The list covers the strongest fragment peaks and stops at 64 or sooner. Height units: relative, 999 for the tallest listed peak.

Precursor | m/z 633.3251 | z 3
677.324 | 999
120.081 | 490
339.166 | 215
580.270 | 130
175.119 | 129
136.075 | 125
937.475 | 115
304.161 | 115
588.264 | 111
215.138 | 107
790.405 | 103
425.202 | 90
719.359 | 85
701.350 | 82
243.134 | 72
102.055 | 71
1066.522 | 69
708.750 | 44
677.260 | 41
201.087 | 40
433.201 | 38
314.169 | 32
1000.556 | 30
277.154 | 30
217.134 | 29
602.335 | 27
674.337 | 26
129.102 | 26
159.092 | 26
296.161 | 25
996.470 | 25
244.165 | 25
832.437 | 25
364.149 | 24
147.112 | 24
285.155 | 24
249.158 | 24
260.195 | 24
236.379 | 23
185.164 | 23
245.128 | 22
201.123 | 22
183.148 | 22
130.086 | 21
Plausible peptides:
1) ELAEYLLEFLPFEER - secure
Modifications: none; Molecular formula: C90H132N18O27; Calculated mass: 1896.9509 Da; Explained intensity: 88%; Cleavages seen: 11 of 14
Ions assigned:
y5	677.324
imm F	120.081
y5^2	339.166
y4	580.270
y1	175.119
imm Y	136.075
y7	937.475
y2	304.161
b5-H2O	588.264
a2	215.138
y6	790.405
b4-H2O	425.202
b6	719.359
b6-H2O	701.350
b2	243.134
a1	102.055
y8	1066.522
internal AE	201.087
y3	433.201
b3	314.169
internal YL	277.154
internal PF-CO	217.134
b3-H2O	296.161
b7	832.437
internal AEY	364.149
internal YL-CO	249.158
internal PF	245.128

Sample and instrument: The sample: organism: microbial mat metagenome (Epsilon- and Gammaproteobacteria); material: filamentous microbial biofilm; setting: shallow-water marine gas vent, about 3 m depth; extract: total protein, Laemmli buffer and urea, in-gel trypsin digest; method: label-free nanoLC-MS/MS, C18, Q Exactive HF, data-dependent acquisition. The peptides come from proteins digested with trypsin.